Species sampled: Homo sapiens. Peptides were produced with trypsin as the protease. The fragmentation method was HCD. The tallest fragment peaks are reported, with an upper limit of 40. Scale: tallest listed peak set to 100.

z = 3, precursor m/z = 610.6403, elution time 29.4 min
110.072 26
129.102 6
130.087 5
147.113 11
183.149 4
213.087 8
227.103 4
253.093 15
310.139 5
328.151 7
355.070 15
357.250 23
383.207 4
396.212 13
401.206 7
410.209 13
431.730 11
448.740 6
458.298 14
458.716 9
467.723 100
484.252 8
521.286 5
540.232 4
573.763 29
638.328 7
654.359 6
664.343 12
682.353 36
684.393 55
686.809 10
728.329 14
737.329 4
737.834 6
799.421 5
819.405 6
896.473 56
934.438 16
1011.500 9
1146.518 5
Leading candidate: RPETPTHDPDPETPLK - very strong, 99%
Modified residues: none | Formula: C79H124N22O28 | Calculated mass: 1828.8955 Da | Precursor mass error: +1.9 ppm | Bonds covered: 10 of 15 | Protein: Protein phosphatase 1 regulatory subunit 15A (PPP1R15A, O75807) | Residues: 537-552 | Protein's organism: Homo sapiens | Order not shown by the fragments: R1-E3, P5-T6, P11-E12, P14-L15
Peaks accounted for: {"b8++": 467.72, "y8": 896.47, "y6": 684.39, "b6": 682.35, "b10++": 573.76, "imm. H": 110.07, "y3": 357.25, "b8": 934.44, "HD internal": 253.09, "y4": 458.30, "b13-H2O++": 728.33, "b7++": 410.21, "b6-H2O": 664.34, "y1": 147.11, "b12++": 686.81, "y9": 1011.50, "b8-H2O++": 458.72, "b4": 484.25, "DP internal": 213.09, "PET internal": 328.15, "b7-H2O++": 401.21, "b13++ isotope": 737.83, "y1-H2O": 129.10, "y8++": 448.74, "b7": 819.41, "a6": 654.36, "PDP internal": 310.14, "b10": 1146.52, "y1-NH3": 130.09, "y7": 799.42, "b13++": 737.33, "b3": 383.21, "PE internal": 227.10, "PDPET internal": 540.23}